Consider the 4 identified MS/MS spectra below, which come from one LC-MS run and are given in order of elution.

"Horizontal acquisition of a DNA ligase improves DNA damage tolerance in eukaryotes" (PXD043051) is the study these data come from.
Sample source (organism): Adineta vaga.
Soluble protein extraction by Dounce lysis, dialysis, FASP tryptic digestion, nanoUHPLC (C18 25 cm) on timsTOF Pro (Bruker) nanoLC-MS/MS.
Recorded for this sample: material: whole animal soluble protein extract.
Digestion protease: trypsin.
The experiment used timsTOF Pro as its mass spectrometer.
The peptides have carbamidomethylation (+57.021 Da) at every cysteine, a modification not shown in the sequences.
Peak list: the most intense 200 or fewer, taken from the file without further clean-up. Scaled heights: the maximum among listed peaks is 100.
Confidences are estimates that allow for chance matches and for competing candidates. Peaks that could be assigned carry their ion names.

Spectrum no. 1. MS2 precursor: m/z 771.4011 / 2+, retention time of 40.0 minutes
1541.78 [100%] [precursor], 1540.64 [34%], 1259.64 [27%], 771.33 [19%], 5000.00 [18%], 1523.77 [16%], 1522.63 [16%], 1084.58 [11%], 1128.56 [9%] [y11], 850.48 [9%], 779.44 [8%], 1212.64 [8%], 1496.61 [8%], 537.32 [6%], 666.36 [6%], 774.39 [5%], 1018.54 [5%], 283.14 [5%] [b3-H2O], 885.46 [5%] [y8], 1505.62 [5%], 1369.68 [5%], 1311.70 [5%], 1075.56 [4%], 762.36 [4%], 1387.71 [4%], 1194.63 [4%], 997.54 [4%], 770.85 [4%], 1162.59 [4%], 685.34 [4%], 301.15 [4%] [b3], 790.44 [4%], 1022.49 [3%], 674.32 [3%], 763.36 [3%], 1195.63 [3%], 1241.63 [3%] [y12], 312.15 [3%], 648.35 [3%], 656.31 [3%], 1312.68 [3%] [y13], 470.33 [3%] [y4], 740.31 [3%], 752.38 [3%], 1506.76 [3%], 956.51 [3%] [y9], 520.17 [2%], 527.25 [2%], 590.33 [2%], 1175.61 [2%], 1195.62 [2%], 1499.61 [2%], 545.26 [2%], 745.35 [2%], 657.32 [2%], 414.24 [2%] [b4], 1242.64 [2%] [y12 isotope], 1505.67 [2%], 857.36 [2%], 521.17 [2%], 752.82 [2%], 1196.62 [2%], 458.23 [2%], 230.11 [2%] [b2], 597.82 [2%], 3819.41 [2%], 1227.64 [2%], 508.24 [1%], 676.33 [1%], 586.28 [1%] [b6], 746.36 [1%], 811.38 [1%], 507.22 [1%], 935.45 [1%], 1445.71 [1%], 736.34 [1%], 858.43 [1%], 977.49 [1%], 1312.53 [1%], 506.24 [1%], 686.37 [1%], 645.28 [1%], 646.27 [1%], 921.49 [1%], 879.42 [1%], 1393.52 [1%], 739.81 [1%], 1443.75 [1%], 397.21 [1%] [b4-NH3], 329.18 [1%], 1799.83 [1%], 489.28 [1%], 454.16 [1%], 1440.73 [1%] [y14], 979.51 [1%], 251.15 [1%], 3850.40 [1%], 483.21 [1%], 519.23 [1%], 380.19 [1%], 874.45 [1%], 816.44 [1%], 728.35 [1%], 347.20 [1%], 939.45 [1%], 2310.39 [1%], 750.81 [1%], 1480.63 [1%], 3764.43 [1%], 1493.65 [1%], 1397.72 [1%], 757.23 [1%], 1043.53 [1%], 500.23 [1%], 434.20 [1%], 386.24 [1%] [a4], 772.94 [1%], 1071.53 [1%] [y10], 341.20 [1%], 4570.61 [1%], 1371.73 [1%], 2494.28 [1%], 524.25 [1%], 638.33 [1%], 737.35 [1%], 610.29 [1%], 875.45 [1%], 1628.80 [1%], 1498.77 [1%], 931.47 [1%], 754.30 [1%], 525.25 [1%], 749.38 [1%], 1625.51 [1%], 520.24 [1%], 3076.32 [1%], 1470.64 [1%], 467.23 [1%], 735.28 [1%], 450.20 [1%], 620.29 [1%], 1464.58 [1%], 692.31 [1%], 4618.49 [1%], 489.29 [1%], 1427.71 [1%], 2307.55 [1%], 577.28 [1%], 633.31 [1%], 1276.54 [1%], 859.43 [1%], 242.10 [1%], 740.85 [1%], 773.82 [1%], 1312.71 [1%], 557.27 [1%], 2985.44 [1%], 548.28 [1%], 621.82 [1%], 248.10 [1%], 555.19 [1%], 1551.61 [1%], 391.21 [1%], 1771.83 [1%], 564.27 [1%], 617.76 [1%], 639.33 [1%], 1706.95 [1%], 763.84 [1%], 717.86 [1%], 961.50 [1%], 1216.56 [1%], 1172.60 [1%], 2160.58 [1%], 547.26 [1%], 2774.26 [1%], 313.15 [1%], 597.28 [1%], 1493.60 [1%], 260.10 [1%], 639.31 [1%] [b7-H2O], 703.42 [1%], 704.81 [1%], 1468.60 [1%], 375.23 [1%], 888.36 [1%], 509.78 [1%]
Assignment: TQAIGDAGENDPLIK, 90%

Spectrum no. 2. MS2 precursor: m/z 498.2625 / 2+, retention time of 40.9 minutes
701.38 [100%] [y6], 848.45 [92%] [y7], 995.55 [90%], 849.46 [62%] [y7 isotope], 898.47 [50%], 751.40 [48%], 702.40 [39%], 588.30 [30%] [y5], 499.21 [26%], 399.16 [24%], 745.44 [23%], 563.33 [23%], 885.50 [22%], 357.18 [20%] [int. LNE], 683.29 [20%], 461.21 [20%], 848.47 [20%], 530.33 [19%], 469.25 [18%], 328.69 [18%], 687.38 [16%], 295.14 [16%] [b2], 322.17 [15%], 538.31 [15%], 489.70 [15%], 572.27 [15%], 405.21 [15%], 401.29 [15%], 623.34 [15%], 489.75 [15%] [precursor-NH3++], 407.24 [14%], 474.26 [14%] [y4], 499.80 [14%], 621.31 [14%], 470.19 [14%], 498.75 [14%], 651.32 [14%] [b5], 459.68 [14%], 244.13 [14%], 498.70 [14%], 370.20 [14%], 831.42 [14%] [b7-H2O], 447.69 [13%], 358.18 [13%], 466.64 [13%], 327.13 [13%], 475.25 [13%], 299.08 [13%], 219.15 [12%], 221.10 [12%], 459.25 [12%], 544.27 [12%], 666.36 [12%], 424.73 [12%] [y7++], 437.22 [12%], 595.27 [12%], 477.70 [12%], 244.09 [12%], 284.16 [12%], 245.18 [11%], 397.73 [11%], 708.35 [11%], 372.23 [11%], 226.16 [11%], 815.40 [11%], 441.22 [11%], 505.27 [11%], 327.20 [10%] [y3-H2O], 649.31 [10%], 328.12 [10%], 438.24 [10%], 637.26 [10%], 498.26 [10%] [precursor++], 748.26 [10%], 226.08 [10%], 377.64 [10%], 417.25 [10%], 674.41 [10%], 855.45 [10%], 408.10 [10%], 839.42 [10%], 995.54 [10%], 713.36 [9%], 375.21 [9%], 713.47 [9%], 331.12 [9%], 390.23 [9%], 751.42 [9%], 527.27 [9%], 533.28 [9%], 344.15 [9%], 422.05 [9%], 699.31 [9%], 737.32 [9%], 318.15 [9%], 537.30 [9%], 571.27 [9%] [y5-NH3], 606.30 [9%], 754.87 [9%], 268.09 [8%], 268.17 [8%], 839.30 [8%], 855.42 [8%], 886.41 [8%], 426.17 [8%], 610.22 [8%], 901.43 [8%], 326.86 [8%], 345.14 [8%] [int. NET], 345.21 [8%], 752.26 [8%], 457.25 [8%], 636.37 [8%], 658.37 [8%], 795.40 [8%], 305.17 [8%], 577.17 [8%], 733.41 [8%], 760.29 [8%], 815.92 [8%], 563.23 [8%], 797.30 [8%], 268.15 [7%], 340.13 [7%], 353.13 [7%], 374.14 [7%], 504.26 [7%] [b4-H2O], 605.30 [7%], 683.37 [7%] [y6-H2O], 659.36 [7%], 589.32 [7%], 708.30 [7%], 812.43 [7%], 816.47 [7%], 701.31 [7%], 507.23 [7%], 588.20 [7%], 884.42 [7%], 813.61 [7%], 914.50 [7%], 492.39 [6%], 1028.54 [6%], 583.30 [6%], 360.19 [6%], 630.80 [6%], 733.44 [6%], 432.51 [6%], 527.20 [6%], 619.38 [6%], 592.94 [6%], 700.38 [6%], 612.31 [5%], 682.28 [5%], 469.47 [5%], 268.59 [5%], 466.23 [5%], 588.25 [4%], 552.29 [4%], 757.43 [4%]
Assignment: FFLNETPK, 95%

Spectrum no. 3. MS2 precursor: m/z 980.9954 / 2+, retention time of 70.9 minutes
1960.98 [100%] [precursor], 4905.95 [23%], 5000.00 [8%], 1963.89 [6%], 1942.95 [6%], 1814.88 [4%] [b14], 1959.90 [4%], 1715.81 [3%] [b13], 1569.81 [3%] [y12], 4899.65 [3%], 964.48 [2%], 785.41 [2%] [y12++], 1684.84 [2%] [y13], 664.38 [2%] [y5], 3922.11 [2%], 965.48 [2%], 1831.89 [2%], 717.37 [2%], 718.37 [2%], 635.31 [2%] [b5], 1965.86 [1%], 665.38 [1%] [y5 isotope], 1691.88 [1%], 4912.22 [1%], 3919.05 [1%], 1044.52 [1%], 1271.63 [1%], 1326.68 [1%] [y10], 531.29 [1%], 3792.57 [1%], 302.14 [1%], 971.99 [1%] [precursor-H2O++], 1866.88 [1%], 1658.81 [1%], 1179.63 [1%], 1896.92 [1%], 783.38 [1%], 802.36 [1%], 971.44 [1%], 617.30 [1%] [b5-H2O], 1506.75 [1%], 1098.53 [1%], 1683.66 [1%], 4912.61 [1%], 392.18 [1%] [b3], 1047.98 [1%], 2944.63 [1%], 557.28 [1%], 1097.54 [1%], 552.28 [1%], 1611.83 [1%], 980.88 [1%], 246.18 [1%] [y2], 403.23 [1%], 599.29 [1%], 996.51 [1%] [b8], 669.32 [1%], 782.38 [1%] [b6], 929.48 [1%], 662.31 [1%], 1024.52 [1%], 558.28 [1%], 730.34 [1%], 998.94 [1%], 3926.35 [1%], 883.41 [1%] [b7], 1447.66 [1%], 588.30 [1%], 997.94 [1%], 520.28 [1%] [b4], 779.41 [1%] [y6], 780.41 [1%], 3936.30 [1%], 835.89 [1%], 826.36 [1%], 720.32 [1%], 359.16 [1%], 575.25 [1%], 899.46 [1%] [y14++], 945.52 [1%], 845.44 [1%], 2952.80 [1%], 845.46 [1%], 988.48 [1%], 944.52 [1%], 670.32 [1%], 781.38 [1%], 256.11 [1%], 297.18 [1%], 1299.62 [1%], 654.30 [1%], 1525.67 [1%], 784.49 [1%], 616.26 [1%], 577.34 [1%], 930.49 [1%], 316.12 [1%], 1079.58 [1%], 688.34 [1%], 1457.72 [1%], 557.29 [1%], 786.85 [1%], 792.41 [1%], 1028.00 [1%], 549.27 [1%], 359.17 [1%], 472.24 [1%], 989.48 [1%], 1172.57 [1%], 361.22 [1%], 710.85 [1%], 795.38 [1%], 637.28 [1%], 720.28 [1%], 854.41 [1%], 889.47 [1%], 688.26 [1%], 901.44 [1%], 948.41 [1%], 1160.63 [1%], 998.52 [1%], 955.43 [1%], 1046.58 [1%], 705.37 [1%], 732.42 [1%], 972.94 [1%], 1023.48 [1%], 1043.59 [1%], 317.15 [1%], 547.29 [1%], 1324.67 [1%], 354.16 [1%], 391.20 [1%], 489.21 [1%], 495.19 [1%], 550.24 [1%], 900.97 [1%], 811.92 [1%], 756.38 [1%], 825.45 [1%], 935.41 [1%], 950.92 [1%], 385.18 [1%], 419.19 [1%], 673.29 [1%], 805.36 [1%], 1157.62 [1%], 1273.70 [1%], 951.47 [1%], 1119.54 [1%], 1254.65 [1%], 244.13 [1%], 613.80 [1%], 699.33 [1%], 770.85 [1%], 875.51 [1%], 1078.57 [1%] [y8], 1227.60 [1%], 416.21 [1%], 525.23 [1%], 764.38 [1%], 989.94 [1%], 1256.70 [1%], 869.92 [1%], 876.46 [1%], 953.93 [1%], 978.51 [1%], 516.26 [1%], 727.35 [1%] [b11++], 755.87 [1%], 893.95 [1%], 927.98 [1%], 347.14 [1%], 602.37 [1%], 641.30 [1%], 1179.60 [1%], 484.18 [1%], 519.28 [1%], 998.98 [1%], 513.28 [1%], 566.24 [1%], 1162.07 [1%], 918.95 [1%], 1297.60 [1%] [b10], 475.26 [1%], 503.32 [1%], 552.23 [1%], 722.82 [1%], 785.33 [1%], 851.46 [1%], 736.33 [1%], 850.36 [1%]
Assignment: YLDKDFTLWDRFDVK, 90%

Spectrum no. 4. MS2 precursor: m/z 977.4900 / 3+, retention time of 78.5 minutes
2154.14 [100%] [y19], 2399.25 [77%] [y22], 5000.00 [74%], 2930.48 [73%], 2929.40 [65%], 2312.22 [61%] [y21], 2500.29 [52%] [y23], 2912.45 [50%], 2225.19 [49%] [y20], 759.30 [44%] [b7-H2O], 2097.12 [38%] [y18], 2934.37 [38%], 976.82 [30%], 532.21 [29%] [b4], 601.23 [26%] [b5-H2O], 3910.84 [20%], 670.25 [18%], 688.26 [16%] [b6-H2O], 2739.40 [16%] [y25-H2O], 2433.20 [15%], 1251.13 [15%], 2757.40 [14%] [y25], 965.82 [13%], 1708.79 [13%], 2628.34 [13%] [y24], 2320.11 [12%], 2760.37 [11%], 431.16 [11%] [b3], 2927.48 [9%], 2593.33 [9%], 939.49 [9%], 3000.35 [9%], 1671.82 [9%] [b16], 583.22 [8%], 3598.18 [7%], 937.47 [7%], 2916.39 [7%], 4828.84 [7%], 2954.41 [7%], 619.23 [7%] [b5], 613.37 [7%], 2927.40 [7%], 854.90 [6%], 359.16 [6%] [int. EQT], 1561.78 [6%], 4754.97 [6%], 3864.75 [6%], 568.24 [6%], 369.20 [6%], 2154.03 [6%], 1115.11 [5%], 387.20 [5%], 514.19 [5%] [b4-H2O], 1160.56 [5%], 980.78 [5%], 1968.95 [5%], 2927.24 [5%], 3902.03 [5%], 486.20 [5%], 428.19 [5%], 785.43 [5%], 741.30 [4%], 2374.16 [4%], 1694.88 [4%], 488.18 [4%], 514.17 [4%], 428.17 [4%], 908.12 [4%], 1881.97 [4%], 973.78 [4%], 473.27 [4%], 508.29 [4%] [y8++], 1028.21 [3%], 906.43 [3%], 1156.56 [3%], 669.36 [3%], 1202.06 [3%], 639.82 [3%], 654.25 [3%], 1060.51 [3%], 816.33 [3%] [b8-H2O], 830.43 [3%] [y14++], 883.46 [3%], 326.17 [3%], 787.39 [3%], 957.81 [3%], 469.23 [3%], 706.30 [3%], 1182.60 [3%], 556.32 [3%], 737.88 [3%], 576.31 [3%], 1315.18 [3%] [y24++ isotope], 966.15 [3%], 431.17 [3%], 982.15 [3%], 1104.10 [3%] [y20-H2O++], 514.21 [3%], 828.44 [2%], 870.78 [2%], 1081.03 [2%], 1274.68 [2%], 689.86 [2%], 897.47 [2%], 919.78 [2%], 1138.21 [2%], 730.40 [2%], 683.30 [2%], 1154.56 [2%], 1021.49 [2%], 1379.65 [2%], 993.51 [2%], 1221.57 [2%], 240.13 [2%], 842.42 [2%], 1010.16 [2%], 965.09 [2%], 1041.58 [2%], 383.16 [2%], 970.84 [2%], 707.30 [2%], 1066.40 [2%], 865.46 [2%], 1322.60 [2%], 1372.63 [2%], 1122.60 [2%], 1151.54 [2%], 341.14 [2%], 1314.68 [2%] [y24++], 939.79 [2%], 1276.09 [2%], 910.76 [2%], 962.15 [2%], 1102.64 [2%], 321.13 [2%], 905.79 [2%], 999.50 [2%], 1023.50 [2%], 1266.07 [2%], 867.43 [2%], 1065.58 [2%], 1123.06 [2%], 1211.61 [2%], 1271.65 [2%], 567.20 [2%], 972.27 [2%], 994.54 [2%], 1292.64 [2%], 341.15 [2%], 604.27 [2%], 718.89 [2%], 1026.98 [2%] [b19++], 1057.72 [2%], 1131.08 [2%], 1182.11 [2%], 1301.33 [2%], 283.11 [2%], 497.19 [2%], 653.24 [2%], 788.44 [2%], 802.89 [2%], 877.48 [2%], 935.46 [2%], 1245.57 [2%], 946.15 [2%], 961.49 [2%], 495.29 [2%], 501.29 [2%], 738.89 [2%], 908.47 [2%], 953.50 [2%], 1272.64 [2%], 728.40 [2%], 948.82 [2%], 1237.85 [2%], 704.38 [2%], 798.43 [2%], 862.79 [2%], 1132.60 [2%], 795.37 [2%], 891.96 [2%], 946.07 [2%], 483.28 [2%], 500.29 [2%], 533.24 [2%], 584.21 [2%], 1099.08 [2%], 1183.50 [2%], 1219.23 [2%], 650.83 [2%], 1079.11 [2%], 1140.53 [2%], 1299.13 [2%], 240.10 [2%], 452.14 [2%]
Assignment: (+42.01)-MEQTSSAGPVQIVSITEDHKFVLDEK, 90%